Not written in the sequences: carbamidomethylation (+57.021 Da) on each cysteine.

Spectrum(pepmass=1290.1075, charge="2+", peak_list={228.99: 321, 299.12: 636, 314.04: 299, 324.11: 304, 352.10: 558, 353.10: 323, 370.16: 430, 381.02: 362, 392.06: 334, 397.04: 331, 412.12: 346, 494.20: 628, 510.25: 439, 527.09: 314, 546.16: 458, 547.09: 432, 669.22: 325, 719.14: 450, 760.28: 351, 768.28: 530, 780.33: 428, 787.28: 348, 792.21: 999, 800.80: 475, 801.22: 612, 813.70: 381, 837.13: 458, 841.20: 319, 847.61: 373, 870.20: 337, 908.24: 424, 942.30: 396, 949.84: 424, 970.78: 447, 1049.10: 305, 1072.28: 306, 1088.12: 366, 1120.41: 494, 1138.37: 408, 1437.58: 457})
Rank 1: AN(deam)HGITGQGATEANNYIDYAINALS [80%]
Interpreted peaks:
mz,ion
324.11,b3
381.02,b4
494.20,b5
780.33,b8
837.13,b9
908.24,b10
1120.41,b12-H2O
1138.37,b12
1437.58,b15

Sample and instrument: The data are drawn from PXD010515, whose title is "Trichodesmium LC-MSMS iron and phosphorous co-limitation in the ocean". Sample organism: Trichodesmium erythraeum IMS101. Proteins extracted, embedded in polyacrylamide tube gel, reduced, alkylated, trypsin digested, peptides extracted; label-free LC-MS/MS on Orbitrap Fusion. The proteins underwent trypsin digestion. Data were collected on Orbitrap Fusion. Fragment m/z values are accurate only to about 0.5.